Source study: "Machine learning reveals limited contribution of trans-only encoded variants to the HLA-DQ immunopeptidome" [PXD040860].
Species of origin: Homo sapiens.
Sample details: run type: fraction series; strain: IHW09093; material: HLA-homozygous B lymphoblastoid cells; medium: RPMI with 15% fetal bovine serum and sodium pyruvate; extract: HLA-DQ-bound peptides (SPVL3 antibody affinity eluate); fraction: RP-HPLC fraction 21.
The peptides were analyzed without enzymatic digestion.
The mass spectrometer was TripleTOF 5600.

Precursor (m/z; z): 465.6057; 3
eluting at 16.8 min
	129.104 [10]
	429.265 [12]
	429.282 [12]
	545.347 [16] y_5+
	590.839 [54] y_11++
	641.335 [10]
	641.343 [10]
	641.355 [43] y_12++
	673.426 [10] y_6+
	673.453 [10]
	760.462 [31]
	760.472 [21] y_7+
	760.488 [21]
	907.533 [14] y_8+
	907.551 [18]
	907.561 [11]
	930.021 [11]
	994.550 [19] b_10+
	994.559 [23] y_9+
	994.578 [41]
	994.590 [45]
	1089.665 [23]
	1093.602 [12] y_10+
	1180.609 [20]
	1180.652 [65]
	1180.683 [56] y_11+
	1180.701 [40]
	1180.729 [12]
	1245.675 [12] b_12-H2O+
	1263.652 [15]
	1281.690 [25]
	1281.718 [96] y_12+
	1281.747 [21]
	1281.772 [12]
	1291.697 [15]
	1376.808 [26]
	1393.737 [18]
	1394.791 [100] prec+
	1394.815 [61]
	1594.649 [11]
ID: ITSVSFSKSGRLL, probability 99%
Mods: none; Chemical formula: C62H107N17O19; Calculated mass: 1393.7929 Da; Precursor mass error: +1.7 ppm; Matched intensity: 44%; Cleavages seen: 9 of 12; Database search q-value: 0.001; Species: Homo sapiens